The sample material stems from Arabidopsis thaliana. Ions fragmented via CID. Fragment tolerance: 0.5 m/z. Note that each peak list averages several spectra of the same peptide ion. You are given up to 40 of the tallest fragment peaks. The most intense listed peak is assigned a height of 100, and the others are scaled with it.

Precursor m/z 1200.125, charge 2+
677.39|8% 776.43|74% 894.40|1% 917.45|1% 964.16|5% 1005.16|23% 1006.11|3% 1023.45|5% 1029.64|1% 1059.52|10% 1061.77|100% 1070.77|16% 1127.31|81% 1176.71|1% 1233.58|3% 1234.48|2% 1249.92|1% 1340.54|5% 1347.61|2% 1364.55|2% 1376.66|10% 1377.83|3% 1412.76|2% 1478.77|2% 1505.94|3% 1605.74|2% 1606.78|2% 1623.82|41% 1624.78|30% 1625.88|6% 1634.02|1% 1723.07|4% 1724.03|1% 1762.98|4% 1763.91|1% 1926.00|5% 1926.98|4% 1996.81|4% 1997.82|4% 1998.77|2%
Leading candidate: (+304.21)-VSGEVPWFGIEQEYTLLQ
Reliability: 90%
Also possible: nothing close
Modified residues: an iTRAQ 8-plex tag on the N-terminus
Formula: C105[13C]7H167N24[15N]O33
Calculated mass: 2398.2363 Da
Bond coverage: 7 of 17
Protein's organism: Arabidopsis thaliana
Fragment assignments:
| m/z | ion |
|---|---|
| 677.39 | b4 |
| 776.43 | b5 |
| 894.40 | y7 |
| 1023.45 | y8 |
| 1059.52 | b7 |
| 1340.54 | y11 |
| 1376.66 | b10 |
| 1377.83 | b10 M+1 |
| 1505.94 | b11 |
| 1623.82 | y13 |
| 1624.78 | y13 M+1 |
| 1723.07 | y14 |
| 1724.03 | y14 M+1 |
| 1762.98 | b13 |
| 1763.91 | b13 M+1 |
| 1926.00 | b14 |
| 1926.98 | b14 M+1 |